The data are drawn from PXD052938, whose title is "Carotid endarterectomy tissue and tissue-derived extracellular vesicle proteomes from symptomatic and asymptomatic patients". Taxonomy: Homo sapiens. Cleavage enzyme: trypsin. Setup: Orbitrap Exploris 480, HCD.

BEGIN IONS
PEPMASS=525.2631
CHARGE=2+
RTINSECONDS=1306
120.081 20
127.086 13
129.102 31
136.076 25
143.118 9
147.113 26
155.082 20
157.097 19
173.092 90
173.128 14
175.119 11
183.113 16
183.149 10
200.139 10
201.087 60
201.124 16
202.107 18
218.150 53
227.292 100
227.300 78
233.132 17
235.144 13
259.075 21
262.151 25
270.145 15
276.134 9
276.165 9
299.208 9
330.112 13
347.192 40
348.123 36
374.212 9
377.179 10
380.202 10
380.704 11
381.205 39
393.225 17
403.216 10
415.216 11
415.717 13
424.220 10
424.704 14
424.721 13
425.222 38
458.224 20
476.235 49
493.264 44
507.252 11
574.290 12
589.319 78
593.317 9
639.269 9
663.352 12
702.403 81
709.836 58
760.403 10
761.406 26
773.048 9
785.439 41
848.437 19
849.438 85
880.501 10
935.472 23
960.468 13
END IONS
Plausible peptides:
#1 AEM(ox)LLEEAK (very strong)
Monoisotopic mass: 1048.5111 Da; Intensity explained: 52%; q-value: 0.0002; Protein: Laminin subunit beta-1 (LAMB1, P07942); Location: 1571-1579; Protein's organism: Homo sapiens
Ions assigned:
129.102,y1-H2O+
147.113,y1+
173.092,a2+
200.139,y2-H2O+
201.087,b2+
201.124,y2-NH3+
218.150,y2+
330.112,b3-H2O+
347.192,y3+
348.123,b3+
374.212,internal M(ox)LL
393.225,y7-CH4SO++
425.222,y7++
458.224,y4-H2O+
476.235,y4+
493.264,precursor-CH4SO++
574.290,b5+
589.319,y5+
702.403,y6+
785.439,y7-CH4SO+
849.438,y7+
960.468,y8-H2O+